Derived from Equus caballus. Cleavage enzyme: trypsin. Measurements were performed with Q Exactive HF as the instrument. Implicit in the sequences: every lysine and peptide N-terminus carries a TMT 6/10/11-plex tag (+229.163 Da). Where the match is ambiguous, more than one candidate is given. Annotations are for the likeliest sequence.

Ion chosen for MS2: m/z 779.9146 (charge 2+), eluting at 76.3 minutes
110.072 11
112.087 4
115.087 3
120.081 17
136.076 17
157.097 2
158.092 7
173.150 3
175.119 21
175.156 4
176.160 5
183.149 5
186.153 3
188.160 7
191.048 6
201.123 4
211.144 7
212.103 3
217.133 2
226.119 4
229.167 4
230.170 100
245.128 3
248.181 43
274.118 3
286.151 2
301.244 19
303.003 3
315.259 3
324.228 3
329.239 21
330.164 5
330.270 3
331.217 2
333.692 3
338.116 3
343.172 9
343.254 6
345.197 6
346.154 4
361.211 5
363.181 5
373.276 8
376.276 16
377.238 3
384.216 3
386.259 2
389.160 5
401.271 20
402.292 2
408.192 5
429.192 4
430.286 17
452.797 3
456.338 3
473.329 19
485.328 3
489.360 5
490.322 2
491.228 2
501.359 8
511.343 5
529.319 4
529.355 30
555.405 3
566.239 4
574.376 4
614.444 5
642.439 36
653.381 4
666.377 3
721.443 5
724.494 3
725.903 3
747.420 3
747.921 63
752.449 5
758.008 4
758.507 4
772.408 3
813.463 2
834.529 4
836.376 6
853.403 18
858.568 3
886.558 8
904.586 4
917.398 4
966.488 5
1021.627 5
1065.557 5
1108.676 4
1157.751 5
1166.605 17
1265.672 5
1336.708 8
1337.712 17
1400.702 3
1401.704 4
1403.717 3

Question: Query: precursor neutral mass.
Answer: It is 1557.815 Da, since (m/z − 1.00728) × 2 gives that value.

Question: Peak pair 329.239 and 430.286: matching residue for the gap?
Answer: It works out to 101.047, which fits threonine (T) (residue mass 101.048).

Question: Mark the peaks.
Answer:
imm(R-NH3) 112.09
imm(F) 120.08
imm(Y) 136.08
y1-NH3 158.09
y1 175.12
intact tag 230.17
a1 301.24
b1 329.24
y3-NH3 346.15
y3 363.18
a2 402.29
PFY internal 408.19
b2 430.29
a3 501.36
b3-H2O 511.34
b3 529.36
a4 614.44
b4 642.44
precursor-CH4SO(2+) 747.92
y7-CH4SO 853.40
a6 858.57
b6 886.56
y7 917.40
y8-CH4SO 966.49
y9-CH4SO 1065.56
y10-CH4SO 1166.61

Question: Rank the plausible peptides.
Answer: VTVIPFYM[Oxidation]GMR, 0.99

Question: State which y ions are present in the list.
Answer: y1, y3 and y7.

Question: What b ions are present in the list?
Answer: b1, b2, b3, b4 and b6.

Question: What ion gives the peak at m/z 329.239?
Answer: The annotation at m/z 329.239 is b1, which stands for the first residue (V), charge 1+.